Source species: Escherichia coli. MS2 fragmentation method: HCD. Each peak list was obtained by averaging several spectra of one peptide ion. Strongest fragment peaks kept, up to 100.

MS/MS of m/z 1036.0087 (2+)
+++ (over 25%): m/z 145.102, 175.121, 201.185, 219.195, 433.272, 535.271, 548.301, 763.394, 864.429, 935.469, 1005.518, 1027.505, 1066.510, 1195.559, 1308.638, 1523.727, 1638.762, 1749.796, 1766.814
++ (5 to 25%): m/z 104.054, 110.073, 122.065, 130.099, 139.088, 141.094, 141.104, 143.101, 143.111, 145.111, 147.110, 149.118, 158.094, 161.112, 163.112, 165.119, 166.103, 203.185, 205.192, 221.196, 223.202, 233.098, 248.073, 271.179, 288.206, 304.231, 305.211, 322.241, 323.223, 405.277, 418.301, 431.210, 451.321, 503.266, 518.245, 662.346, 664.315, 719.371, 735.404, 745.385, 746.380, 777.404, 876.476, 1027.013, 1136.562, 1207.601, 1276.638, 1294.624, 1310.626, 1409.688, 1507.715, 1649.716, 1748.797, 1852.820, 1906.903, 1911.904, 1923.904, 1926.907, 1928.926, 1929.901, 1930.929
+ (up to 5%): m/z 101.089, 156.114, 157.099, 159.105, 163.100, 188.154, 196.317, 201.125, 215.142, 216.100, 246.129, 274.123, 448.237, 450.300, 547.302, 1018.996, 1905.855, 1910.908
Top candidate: [+304.2054]-QDNTIEMASLESC[+57.0215]IR - 99%
PTMs: an iTRAQ 8-plex tag on the N-terminus and carbamidomethylation on C13
Elemental formula: C77[13C]7H143N24[15N]O31S2
Calculated monoisotopic mass: 2070.0028 Da
Share of listed intensity explained: 63%
Bond coverage: 14 of 14
From protein: Glutamine--tRNA ligase (glnS, P00962)
Stretches of unproven order: none
What each peak is:
104.05 → immonium M
158.09 → y(1)-NH3
175.12 → y(1)
201.13 → int. SL
215.14 → int. TI
216.10 → int. NT
246.13 → int. C[+57.0215]I-CO
248.07 → int. SC[+57.0215]
271.18 → y(2)-NH3
274.12 → int. C[+57.0215]I
288.21 → y(2)
305.21 → intact tag
405.28 → a(1)
431.21 → y(3)-NH3
433.27 → b(1)
448.24 → y(3)
518.25 → y(4)-NH3
535.27 → y(4)
548.30 → b(2)
662.35 → b(3)
664.32 → y(5)
735.40 → a(4)
745.39 → b(4)-H2O
746.38 → b(4)-H2O M+1
763.39 → b(4)
777.40 → y(6)
864.43 → y(7)
876.48 → b(5)
935.47 → y(8)
1005.52 → b(6)
1027.01 → precursor-H2O^2
1027.51 → precursor-NH3^2
1066.51 → y(9)
1136.56 → b(7)
1195.56 → y(10)
1207.60 → b(8)
1276.64 → b(9)-H2O
1294.62 → b(9)
1308.64 → y(11)
1409.69 → y(12)
1523.73 → y(13)
1638.76 → y(14)
1766.81 → b(13)-NH3